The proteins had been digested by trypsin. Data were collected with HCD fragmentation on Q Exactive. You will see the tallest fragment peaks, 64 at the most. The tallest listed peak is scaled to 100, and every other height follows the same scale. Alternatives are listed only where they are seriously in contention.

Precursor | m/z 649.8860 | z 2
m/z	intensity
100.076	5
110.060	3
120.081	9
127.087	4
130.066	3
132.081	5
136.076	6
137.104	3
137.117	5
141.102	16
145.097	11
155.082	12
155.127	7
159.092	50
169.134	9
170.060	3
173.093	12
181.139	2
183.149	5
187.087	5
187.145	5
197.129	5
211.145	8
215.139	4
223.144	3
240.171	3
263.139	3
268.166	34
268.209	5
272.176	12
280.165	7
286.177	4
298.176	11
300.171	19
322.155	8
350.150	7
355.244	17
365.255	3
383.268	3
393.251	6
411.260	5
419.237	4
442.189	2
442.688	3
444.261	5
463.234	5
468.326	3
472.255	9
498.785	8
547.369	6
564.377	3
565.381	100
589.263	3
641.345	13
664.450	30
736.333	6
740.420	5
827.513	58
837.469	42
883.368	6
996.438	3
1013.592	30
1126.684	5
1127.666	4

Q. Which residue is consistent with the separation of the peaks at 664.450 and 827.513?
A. gap=163.063; residue=tyrosine (Y); residue mass=163.063

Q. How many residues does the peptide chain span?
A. The peptide has 11 residues.

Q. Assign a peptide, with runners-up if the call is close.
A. ATLWYVPLSLK(+8)
Match confidence: secure

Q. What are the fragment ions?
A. {"136.076": "immonium Y", "137.117": "y1-H2O", "145.097": "a2", "155.082": "b2-H2O", "155.127": "y1", "159.092": "immonium W", "169.134": "int(VP-CO)", "173.093": "b2", "183.149": "int(PL-CO)", "187.145": "int(TL-CO)", "197.129": "int(VP)", "211.145": "int(PL)", "215.139": "int(TL)", "263.139": "int(YV)", "268.166": "b3-H2O", "268.209": "y2", "272.176": "int(LW-CO)", "280.165": "int(PLS-H2O)", "286.177": "b3", "298.176": "int(PLS)", "300.171": "int(LW)", "322.155": "int(WY-CO)", "350.150": "int(WY)", "355.244": "y3", "411.260": "int(PLSL)", "444.261": "a4", "463.234": "int(LWY)", "468.326": "y4", "472.255": "b4", "498.785": "y8-NH3^2+", "547.369": "y5-H2O", "565.381": "y5", "664.450": "y6", "827.513": "y7", "1013.592": "y8", "1126.684": "y9"}

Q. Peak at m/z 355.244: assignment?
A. The ion at m/z 355.244 is y3, corresponding to the last 3 residues (SLK), charge 1+.